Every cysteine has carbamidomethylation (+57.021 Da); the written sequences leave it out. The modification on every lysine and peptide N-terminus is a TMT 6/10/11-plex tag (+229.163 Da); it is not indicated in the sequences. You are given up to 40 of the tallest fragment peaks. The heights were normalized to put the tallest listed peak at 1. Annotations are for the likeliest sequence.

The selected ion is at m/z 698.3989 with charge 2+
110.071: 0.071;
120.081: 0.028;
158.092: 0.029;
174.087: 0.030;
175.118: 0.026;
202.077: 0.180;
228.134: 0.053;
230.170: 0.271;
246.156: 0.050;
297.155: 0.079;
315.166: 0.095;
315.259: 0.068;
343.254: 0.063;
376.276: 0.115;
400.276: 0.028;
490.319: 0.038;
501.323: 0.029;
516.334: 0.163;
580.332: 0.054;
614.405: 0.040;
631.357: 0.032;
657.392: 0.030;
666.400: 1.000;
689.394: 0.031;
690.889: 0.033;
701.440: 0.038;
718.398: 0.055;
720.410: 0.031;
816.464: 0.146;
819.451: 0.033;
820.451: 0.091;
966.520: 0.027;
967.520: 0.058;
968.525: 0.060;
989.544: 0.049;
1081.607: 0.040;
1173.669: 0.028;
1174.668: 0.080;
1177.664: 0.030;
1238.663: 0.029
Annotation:
  230.17 tag ion
  315.26 a1
  343.25 b1
  376.28 y1
  400.28 b2
  501.32 b3
  516.33 y3-CH4SO
  580.33 y3
  614.41 b4
  631.36 y4-CH4SO
  666.40 prec-CH4SO²⁺
  689.39 prec-H2O²⁺
  701.44 b5
  718.40 y5-CH4SO
  816.46 b6
  989.54 y8-CH4SO
Candidate sequences:
* IGTLSN(+0.98)GM(+15.99)K - very strong, 99%
Molecular formula: C54[13C]8H108N12[15N]2O19S | Calculated mass: 1394.7845 Da | Mass error: -0.9 ppm | Bond coverage: 7 of 8 | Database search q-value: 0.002

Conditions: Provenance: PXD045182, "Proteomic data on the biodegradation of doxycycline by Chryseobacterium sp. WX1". Sample origin: Chryseobacterium sp. P567. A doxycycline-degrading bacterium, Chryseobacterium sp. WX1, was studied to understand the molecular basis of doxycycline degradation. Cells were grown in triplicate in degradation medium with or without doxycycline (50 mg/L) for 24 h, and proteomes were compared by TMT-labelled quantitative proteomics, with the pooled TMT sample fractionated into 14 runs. Experimental condition: strain: WX1; material: cells; time: 24 h; medium: doxycycline degradation medium. Proteins were digested with trypsin. The spectra come from Orbitrap Exploris 480, and fragmentation was by HCD.